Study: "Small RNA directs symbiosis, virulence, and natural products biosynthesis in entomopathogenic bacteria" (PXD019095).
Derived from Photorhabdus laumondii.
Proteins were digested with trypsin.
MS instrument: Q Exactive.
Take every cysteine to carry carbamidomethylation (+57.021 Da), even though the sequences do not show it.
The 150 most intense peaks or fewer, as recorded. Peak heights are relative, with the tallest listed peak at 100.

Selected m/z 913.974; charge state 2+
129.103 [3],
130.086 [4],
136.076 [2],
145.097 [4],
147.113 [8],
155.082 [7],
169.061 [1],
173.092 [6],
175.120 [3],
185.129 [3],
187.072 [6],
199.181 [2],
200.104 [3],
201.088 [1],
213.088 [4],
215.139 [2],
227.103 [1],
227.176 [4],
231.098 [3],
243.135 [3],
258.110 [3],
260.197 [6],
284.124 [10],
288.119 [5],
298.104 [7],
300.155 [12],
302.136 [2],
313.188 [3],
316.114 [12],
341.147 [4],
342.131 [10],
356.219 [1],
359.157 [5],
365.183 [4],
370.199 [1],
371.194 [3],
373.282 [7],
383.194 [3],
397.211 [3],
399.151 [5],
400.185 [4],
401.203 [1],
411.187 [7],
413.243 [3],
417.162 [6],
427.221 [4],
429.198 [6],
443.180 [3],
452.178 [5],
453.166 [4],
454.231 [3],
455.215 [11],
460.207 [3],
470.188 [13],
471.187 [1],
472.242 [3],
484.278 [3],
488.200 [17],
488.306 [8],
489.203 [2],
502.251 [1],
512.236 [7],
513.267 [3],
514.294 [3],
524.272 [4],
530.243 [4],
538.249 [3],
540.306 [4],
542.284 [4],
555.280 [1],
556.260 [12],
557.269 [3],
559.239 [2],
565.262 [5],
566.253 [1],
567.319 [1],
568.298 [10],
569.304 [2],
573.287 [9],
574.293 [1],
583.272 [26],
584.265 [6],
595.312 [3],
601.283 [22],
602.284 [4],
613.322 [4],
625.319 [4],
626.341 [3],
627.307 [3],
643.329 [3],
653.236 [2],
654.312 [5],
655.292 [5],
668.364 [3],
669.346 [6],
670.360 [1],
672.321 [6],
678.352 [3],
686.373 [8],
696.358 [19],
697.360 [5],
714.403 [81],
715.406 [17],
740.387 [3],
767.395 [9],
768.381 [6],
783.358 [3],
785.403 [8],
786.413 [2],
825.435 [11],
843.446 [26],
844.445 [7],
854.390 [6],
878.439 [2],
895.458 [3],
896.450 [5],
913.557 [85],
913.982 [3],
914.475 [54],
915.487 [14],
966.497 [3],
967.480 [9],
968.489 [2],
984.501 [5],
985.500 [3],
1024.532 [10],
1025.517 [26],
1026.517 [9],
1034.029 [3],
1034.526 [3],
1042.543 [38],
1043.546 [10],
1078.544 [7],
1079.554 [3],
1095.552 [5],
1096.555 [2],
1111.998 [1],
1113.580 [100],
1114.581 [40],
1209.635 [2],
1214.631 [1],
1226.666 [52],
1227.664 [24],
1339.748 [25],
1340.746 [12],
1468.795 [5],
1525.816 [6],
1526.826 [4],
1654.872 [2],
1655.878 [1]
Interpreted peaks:
147.113  y1
260.197  y2
373.282  y3
488.306  y4
714.403  y6
843.446  y7
1042.543  y9
1226.666  y11
1339.748  y12
1468.795  y13
1525.816  y14
173.092  b2
302.136  b3
359.157  b4
488.200  b5
601.283  b6
785.403  b8
984.501  b10
129.103  y1-H2O
130.086  y1-NH3
825.435  y7-H2O
1024.532  y9-H2O
1025.517  y9-NH3
513.267  y9-NH3²⁺
1209.635  y11-NH3
155.082  b2-H2O
284.124  b3-H2O
341.147  b4-H2O
470.188  b5-H2O
583.272  b6-H2O
696.358  b7-H2O
767.395  b8-H2O
895.458  b9-H2O
966.497  b10-H2O
967.480  b10-NH3
145.097  a2
460.207  a5
573.287  a6
913.982  precursor²⁺
169.061  internal EG-H2O
185.129  internal LA
187.072  internal EG
199.181  internal LL-CO
200.104  internal AQ
201.088  internal AE
213.088  internal TE-H2O
215.139  internal EL-CO
227.103  internal EP
227.176  internal LL
231.098  internal TE
243.135  internal EL
288.119  internal TEG
298.104  internal EGE-H2O
300.155  internal GEL
313.188  internal LAQ
316.114  internal EGE
342.131  internal PED
356.219  internal ELL
400.185  internal AQAE
413.243  internal GELL
417.162  internal TEGE
429.198  internal EGEL
455.215  internal PEDL
568.298  internal PEDLI
471.187  b5-H2O 13C
489.203  b5 13C
569.304  internal PEDLI 13C
574.293  a6 13C
602.284  b6 13C
697.360  b7-H2O 13C
715.406  y6 13C
786.413  b8 13C
844.445  y7 13C
968.489  b10-NH3 13C
985.500  b10 13C
1026.517  y9-NH3 13C
1043.546  y9 13C
1227.664  y11 13C
1340.746  y12 13C
1526.826  y14 13C
Potential peptides: {"ATEGELLAQAEPEDLIK": 0.99}
Molecular formula: C79H131N19O30
Monoisotopic mass: 1825.9309 Da
Protein: ATP-dependent Clp protease ATP-binding subunit ClpX (clpX, Q7N0L4)
Taxon: Photorhabdus laumondii
Order not fixed by the main ion series: A1-T2, L7-A8, Q9-A10, P12-E13